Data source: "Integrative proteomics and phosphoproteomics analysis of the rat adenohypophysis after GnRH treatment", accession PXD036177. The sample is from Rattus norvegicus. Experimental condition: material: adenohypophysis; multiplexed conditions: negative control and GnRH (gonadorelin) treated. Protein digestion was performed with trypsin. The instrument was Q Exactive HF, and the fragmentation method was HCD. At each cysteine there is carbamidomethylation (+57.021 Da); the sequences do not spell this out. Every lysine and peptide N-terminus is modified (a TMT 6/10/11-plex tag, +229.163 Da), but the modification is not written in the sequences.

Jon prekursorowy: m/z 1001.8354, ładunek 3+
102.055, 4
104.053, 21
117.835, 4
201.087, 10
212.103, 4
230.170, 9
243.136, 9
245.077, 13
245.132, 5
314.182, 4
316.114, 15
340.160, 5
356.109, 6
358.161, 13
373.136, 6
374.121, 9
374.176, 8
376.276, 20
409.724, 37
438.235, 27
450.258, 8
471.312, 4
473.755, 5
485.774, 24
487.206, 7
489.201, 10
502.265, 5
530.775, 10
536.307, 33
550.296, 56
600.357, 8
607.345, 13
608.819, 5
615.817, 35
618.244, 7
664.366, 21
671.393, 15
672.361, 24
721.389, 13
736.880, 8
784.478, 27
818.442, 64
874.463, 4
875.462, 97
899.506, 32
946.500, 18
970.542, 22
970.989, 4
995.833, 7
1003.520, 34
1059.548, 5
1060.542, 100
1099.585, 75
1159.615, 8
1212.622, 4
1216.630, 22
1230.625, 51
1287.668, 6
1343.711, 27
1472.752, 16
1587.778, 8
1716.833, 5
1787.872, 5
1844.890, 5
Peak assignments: y1 at 376.276 | y2 at 536.307 | y3 at 607.345 | y4 at 664.366 | y5 at 721.389 | y6 at 818.442 | y6^2 at 409.724 | y7 at 875.462 | y7^2 at 438.235 | y8 at 946.500 | y8^2 at 473.755 | y9 at 1003.520 | y9^2 at 502.265 | y10 at 1060.542 | y10^2 at 530.775 | y11 at 1159.615 | y12 at 1216.630 | y12^2 at 608.819 | y13 at 1287.668 | b2 at 471.312 | b3 at 600.357 | b4 at 671.393 | b5 at 784.478 | b6 at 899.506 | b7 at 970.542 | b8 at 1099.585 | b9 at 1230.625 | b10 at 1343.711 | b11 at 1472.752 | b12 at 1587.778 | b13 at 1716.833 | b14 at 1787.872 | b15 at 1844.890 | b9-H2O at 1212.622 | precursor-H2O^3 at 995.833 | internal-EA at 201.087 | internal-GPG at 212.103 | internal-LE at 243.136 | internal-ED at 245.077 | internal-ML at 245.132 | internal-DAE at 316.114 | internal-EDE-H2O at 356.109 | internal-LED at 358.161 | internal-DEAG at 373.136 | internal-EDE at 374.121 | internal-EML at 374.176 | internal-LEDE at 487.206 | internal-MLED at 489.201 | imm E at 102.055 | imm M at 104.053 | cleaved tag at 230.170
Peptide matches:
1) LQEALDAEMLEDEAGVGGAGPGGACK, 99%
Calculated mass: 3002.4731 Da
Mass error: +3.8 ppm
Intensity explained: 84%
Bonds covered: 24 of 25
Neutral mass: 3002.484 Da